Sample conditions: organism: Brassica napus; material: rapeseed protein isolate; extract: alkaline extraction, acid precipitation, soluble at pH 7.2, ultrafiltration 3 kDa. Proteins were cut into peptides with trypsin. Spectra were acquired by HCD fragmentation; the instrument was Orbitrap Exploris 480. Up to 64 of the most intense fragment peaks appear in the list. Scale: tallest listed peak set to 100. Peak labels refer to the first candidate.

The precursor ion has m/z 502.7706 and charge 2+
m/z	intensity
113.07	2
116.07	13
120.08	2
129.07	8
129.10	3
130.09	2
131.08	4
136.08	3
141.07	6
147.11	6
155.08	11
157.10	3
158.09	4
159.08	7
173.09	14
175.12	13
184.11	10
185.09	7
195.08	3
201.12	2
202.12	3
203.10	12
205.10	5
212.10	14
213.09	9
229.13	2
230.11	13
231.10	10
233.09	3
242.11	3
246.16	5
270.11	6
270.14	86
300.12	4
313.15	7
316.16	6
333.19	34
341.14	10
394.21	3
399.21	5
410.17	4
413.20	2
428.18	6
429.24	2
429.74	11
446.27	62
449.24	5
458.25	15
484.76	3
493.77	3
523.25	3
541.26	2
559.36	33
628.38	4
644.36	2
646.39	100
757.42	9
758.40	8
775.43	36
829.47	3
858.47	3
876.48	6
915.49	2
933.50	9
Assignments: {"b2": 129.07, "internal GT-CO": 131.08, "internal GT-H2O": 141.07, "y1-NH3": 158.09, "internal GT": 159.08, "y1": 175.12, "internal SI": 201.12, "a3": 202.12, "internal TE-CO": 203.10, "b3-H2O": 212.10, "internal TE-H2O": 213.09, "y2-NH3": 229.13, "b3": 230.11, "internal TE": 231.10, "y2": 246.16, "y3-NH3": 316.16, "y3": 333.19, "b4-H2O": 341.14, "b5-H2O": 428.18, "y4-NH3": 429.24, "y8-H2O^2": 429.74, "y4": 446.27, "y9-H2O^2": 458.25, "precursor-H2O^2": 493.77, "b6-H2O": 541.26, "y5": 559.36, "y6-H2O": 628.38, "y6": 646.39, "y7-H2O": 757.42, "y7-NH3": 758.40, "y7": 775.43, "y8-H2O": 858.47, "y8": 876.48, "y9-H2O": 915.49, "y9": 933.50}
Ranking:
  AGTESIISAR, probability 0.99
Mods: none
Elemental formula: C41H73N13O16
Matched intensity: 68%
Bonds covered: 9 of 9
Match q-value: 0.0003